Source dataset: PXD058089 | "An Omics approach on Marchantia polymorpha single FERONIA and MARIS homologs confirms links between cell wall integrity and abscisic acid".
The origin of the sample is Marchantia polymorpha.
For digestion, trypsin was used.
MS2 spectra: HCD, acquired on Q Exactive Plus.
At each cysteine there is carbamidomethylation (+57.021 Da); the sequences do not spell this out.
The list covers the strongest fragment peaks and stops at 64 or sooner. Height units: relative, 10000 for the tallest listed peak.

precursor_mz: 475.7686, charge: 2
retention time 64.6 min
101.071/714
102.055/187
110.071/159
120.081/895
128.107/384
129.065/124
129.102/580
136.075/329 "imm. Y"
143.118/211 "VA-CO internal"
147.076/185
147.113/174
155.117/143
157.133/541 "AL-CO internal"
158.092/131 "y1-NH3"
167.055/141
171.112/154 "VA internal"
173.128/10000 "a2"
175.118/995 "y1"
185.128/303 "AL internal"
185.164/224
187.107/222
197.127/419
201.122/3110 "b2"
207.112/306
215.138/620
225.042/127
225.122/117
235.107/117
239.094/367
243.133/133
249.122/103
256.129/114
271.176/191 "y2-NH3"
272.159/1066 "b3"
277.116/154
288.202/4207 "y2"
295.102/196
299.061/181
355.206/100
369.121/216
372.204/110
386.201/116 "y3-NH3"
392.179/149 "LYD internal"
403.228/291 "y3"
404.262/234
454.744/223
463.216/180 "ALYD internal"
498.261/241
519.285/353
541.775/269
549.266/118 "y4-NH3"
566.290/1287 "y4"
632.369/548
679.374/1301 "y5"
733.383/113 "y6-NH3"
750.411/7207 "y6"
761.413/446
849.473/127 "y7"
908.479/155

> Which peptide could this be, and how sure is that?
TVALYDLR
Posterior probability: 90%
Next best: SIALYDLR, 10%

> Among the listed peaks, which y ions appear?
y1, y2, y3, y4, y5, y6 and y7.

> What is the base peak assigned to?
m/z 173.128 is identified as a2, representing the first 2 residues (TV), charge 1+, minus CO.